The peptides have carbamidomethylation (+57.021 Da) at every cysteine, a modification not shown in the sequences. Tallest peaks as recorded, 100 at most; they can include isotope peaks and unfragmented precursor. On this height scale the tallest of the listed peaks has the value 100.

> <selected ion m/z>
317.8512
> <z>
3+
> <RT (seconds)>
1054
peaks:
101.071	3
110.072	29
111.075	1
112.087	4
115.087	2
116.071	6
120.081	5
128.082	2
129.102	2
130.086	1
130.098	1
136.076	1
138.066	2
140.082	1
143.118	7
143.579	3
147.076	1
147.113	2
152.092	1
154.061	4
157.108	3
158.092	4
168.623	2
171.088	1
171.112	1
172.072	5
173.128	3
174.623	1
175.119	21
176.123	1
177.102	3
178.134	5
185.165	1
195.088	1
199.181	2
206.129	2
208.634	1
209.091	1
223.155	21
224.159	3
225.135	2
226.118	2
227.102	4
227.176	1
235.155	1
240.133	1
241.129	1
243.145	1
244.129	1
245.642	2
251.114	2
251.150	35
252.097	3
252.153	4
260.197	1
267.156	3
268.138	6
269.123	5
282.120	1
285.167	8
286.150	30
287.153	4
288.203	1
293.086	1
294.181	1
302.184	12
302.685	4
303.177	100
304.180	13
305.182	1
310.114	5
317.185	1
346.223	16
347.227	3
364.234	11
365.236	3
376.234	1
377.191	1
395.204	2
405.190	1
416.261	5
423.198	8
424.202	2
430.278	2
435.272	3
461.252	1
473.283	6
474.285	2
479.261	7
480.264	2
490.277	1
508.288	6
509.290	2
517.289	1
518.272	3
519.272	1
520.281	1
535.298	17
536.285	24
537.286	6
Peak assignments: y1 +R at 175.12, y2 +Q at 303.18, y2 2+ at 152.09, y3 +I at 416.26, y3 2+ at 208.63, y4 +G at 473.28, b2 +HL at 251.15, b3 +L at 364.23, b4 +D at 479.26, b4 2+ at 240.13, b5 +G at 536.29, y1-H2O at 157.11, y1-NH3 at 158.09, y2-H2O at 285.17, y2-NH3 at 286.15, y2-NH3 2+ at 143.58, b3-H2O at 346.22, b4-H2O at 461.25, b5-H2O at 518.27, a2 at 223.16, a5 at 508.29, GI-CO internal at 143.12, GI internal at 171.11, LL-CO internal at 199.18, LL internal at 227.18, imm(Q) at 101.07, imm(H) at 110.07, imm(R-NH3) at 112.09, imm(H) isotope at 111.08, y1 isotope at 176.12, a2 isotope at 224.16, b2 isotope at 252.15, y2-NH3 isotope at 287.15, y2 isotope at 304.18, y2 2nd isotope at 305.18, b3-H2O isotope at 347.23, b3 isotope at 365.24, y4 isotope at 474.29, b4 isotope at 480.26, a5 isotope at 509.29, b5-H2O isotope at 519.27, b5 isotope at 537.29
Putative IDs:
1. HLLDGIQR - 99%
Mods: none | Precursor error: +2.1 ppm | Cleavages seen: 6 of 7 | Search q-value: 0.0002 | From protein: Cysteine sulfinic acid decarboxylase (Csad, Q9DBE0) | Neutral mass: 950.532 Da | Order not shown by the fragments: H1-L2

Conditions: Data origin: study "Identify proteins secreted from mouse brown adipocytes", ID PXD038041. organism=Mus musculus. The sample: strain: immortalized brown preadipocytes; material: conditioned medium of differentiated brown adipocytes; medium: serum-free medium, 24 h; extract: 3-kDa concentrated secreted proteins, in-gel tryptic digest. Cleaved with trypsin. Acquisition instrument: Q Exactive.